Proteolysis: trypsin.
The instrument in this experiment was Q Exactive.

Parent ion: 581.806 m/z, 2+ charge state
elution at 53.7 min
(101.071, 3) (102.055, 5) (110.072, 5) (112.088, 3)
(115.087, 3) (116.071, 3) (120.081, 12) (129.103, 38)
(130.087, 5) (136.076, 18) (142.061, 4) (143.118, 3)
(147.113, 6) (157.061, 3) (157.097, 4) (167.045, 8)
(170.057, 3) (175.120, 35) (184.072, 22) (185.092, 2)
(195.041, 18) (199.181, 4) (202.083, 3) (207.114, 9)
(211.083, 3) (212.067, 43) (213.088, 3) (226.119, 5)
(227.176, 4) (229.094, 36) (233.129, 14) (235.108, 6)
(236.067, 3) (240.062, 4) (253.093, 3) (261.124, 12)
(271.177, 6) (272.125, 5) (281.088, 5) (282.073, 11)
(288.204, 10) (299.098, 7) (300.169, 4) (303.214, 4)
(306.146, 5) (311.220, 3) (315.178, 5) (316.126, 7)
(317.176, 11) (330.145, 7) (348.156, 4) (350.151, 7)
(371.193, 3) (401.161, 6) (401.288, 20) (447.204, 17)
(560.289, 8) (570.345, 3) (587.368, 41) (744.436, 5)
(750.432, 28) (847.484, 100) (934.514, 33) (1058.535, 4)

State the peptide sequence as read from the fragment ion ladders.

A precursor at m/z 581.806 with charge 2+ means a neutral mass of 1161.597 Da.

y series, read from the C-terminus, beginning at water plus a proton (19.018):
y1 175.120: +156.102 = R
y2 288.204: +113.084 = L/I
y3 401.288: +113.084 = L/I
y4 587.368: +186.080 = W
y5 750.432: +163.064 = Y
y6 847.484: +97.052 = P
y7 934.514: +87.030 = S
Step from the last y ion to MH+: 228.09 = a gap (could be M + P, or N + N, in either order)

From a start of one proton (1.007), the b ions read from the N-terminal end:
b2 229.094: +228.087 = a gap (could be M + P, or N + N, in either order)
b3 316.126: +87.032 = S

Partial sequence: [228.087]SPYWLLR. Leu and Ile weigh the same, so both are written L.

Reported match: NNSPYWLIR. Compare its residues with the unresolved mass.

228.087 Da is NN, whose residues add up to 228.086.
The peptide's calculated mass is 1161.593 Da.

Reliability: 99%
Ions assigned: {"imm. R-17": 112.088, "imm. Y": 136.076, "internal-SP-28": 157.097, "y1": 175.120, "internal-NS-18": 184.072, "internal-SP": 185.092, "internal-LI-28": 199.181, "internal-NS": 202.083, "b2-18": 211.083, "b2-17": 212.067, "internal-LI": 227.176, "b2": 229.094, "internal-PY-28": 233.129, "internal-PY": 261.124, "y2-17": 271.177, "y2": 288.204, "b3-17": 299.098, "internal-WL": 300.169, "b3": 316.126, "internal-SPY-18": 330.145, "internal-SPY": 348.156, "internal-YW": 350.151, "y3": 401.288, "internal-PYW": 447.204, "internal-PYWL": 560.289, "y4-17": 570.345, "y4": 587.368, "y5": 750.432, "y6": 847.484, "y7": 934.514}